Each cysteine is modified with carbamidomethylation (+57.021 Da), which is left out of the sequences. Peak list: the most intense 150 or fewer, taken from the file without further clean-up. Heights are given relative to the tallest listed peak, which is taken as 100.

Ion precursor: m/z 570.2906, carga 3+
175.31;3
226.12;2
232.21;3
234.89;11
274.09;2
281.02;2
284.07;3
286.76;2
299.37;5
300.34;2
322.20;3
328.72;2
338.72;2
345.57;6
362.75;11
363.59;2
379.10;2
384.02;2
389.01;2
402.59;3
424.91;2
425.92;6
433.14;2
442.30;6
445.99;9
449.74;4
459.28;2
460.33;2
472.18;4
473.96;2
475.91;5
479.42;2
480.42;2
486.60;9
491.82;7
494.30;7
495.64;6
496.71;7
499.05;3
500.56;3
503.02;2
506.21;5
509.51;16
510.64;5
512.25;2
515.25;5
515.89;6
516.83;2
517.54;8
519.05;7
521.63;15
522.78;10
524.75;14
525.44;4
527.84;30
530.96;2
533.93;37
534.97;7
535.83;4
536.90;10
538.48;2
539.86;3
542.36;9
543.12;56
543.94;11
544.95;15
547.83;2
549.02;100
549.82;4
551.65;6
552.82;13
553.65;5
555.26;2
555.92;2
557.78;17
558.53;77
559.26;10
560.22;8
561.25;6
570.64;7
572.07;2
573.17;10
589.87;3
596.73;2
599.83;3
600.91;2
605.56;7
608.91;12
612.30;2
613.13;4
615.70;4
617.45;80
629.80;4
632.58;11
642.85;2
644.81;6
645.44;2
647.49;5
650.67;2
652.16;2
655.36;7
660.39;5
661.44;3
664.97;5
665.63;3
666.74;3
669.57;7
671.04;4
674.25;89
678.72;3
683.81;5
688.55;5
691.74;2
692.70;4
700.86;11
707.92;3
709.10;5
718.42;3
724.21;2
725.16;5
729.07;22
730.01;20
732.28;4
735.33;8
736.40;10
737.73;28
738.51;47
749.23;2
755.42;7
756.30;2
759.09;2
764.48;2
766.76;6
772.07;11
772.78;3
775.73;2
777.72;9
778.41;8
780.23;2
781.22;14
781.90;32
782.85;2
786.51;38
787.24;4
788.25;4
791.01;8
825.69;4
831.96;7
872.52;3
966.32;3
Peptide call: M(ox)SQLSETQKEEVRK [very high]
Modified residues: oxidation on M1
Molecular formula: C69H121N21O27S
Error: +2.2 ppm
Intensity explained: 22%
Bonds covered: 4 of 13
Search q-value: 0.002
Stretches of unproven order: M1-S2, Q3-L4, S5-E6, T7-K9, E10-K14
Labelled peaks: b(2)+ (234.89), y(8)++ (509.51), y(13)+++ or b(13)+++ (521.63), y(10)++ (617.45), y(5)+ (660.39), y(11)++ or b(6)-H2O+ (674.25), y(12)-H2O++ (729.07), y(12)++ (737.73), b(13)++ or y(13)++ (781.90)

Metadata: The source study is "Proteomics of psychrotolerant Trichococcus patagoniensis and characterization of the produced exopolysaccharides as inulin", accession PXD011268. The sample was obtained from Trichococcus patagoniensis. Sample conditions: strain: DSM 18806T; material: cells; treatment: growth at 30 °C; extract: French press lysate, in-gel tryptic digest; fraction: gel slice c. Cleaved with trypsin. Data were collected with CID fragmentation on LTQ Orbitrap. Low-resolution MS/MS; allow 0.5 m/z on fragment masses.